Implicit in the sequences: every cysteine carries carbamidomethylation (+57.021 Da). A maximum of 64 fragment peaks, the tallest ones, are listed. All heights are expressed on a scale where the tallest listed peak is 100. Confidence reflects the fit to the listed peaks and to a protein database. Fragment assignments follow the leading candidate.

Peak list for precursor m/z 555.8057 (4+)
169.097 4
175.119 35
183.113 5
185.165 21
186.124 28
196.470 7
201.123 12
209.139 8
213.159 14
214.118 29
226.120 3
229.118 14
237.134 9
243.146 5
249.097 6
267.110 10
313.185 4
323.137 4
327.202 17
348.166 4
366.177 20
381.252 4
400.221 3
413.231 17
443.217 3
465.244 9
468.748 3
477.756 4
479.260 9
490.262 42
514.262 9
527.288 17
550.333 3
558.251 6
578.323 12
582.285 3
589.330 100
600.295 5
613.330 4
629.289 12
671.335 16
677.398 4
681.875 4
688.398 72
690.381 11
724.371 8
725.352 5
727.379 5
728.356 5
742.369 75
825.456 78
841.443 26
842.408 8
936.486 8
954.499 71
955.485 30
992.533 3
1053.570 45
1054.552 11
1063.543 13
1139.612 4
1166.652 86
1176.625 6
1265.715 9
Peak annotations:
y1	175.119
y4	490.262
y5	589.330
y6	688.398
y7	825.456
y7++	413.231
y8	954.499
y8++	477.756
y9	1053.570
y9++	527.288
y10	1166.652
y11	1265.715
y12++	690.381
b2	229.118
b5	600.295
b6	671.335
b7	742.369
b8	841.443
b9	955.485
b10	1054.552
y8-H2O	936.486
y8-H2O++	468.748
y12-NH3++	681.875
b5-H2O	582.285
b7-H2O	724.371
b7-NH3	725.352
a2	201.123
internal-VL-CO	185.165
internal-VN-CO	186.124
internal-HV-CO	209.139
internal-VL	213.159
internal-VN	214.118
internal-HV	237.134
internal-NK	243.146
internal-EH-H2O	249.097
internal-EH	267.110
internal-VNV	313.185
internal-NVL	327.202
internal-VEH-H2O	348.166
internal-VEH	366.177
internal-KEAA	400.221
internal-VEHV	465.244
internal-LVEH	479.260
Putative peptide: IDNKEAAVNVLVEHVVSIDR, near certain, 99%
Modified residues: none | Elemental formula: C96H162N28O32 | Calculated monoisotopic mass: 2219.1910 Da | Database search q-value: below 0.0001 | Source protein: Clathrin heavy chain (SMACR_05963, A0A8S8ZQY1) | Precursor neutral mass: 2219.194 Da

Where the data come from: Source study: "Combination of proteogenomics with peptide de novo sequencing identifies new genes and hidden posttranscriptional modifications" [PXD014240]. The sample derives from Sordaria macrospora. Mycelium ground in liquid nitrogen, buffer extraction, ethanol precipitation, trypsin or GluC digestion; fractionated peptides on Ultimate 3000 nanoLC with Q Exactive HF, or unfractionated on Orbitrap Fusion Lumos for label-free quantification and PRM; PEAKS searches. The proteins underwent trypsin digestion.